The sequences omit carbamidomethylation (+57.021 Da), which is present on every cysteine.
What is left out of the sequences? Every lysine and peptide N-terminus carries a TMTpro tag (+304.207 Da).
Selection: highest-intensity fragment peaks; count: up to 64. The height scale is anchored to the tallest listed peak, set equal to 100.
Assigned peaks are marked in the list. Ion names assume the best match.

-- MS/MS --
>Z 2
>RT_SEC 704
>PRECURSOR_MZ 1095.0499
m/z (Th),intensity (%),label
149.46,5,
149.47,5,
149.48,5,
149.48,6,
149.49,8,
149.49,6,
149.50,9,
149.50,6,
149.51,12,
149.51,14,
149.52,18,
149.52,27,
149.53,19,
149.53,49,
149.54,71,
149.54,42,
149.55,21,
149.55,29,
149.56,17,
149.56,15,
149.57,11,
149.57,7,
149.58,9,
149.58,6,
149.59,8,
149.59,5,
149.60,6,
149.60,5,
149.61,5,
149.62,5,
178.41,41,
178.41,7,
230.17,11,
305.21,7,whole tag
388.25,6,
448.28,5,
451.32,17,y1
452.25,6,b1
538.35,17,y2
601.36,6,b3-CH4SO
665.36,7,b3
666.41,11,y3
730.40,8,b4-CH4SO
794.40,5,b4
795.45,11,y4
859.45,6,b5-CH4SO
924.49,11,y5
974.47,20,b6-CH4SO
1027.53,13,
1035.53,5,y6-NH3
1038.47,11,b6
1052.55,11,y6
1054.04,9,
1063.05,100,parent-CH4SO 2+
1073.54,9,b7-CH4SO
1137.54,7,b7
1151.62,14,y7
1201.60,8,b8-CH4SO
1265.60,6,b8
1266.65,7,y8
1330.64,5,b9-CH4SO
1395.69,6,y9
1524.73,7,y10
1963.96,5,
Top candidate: M[Oxidation]NVEEDVQEEQSK
Match probability: 99%
Mass error: +1.7 ppm
Bond coverage: 11 of 12
Protein: Nucleolar protein 14 (NOP14, P78316)
Neutral mass: 2188.085 Da
Order not fixed by the main ion series: N2-V3

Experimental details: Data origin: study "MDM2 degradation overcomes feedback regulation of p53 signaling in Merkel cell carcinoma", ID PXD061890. Source species: Homo sapiens. Cleaved with trypsin. Mass spectrometer Orbitrap Fusion Lumos, fragmentation HCD.